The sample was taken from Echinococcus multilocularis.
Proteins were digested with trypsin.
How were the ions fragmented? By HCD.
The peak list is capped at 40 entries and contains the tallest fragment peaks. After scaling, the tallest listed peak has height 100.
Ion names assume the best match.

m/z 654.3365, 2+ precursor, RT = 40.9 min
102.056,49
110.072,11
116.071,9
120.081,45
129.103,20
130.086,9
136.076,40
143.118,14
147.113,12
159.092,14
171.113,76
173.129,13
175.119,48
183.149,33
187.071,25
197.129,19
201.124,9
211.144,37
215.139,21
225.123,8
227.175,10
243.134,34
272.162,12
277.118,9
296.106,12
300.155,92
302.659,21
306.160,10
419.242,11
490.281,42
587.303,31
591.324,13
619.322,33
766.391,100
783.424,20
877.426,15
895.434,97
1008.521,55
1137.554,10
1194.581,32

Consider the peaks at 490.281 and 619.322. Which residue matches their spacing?
The separation is 129.041, consistent with glutamate (E) at residue mass 129.043.

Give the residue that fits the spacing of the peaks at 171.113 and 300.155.
The gap comes to 129.042. The residue that fits is glutamate (E), residue mass 129.043.

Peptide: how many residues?
11 residues in total.

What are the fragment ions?
175.119 y1 +R; 306.160 y2 +M; 419.242 y3 +L; 490.281 y4 +A; 619.322 y5 +E; 766.391 y6 +F; 895.434 y7 +E; 1008.521 y8 +L; 1137.554 y9 +E; 1194.581 y10 +G; 171.113 b2 +LG; 300.155 b3 +E; 877.426 y7-H2O; 143.118 a2; 272.162 a3; 187.071 internal GE; 215.139 internal EL-CO; 225.123 internal EL-H2O; 243.134 internal EL; 277.118 internal EF; 102.056 immonium E; 120.081 immonium F

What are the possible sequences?
LGELEFEALMR
Probability correct: 99%